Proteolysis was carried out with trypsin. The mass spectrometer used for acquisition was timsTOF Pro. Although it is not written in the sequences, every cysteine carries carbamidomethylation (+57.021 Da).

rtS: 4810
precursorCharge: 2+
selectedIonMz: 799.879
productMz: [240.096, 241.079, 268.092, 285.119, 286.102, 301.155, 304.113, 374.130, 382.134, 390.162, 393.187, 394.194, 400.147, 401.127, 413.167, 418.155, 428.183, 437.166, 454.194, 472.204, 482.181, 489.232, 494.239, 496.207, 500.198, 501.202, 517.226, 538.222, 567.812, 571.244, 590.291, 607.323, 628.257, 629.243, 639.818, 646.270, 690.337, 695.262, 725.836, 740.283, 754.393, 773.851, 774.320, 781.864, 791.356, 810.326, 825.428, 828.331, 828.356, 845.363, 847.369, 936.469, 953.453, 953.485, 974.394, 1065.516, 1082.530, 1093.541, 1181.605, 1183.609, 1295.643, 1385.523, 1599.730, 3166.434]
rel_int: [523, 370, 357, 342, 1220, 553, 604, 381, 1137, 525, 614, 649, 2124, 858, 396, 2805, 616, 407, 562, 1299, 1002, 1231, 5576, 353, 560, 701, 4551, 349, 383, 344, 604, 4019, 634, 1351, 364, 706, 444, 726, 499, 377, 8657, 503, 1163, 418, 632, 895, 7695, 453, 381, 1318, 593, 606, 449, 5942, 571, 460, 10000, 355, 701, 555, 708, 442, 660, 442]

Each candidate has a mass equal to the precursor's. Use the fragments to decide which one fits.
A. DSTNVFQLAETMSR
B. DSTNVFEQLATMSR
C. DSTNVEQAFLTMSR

Chosen: C (DSTNVEQAFLTMSR). The number of matched b and y ions is 8 for A, 8 for B and 15 for C.

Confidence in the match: 99%
Explained peaks: b3-H2O 286.102 | b3 304.113 | a4 390.162 | y3 393.187 | b4-H2O 400.147 | b4-NH3 401.127 | b4 418.155 | a5 489.232 | y4 494.239 | b5-NH3 500.198 | b5 517.226 | y5-NH3 590.291 | y5 607.323 | b6-H2O 628.257 | b6-NH3 629.243 | y11-NH3++ 639.818 | b6 646.270 | y12-NH3++ 690.337 | y6 754.393 | b7 774.320 | p-NH3++ 791.356 | y7 825.428 | b8-NH3 828.331 | b8 845.363 | y8-NH3 936.469 | y8 953.485 | y9-NH3 1065.516 | y9 1082.530 | y10 1181.605 | y11 1295.643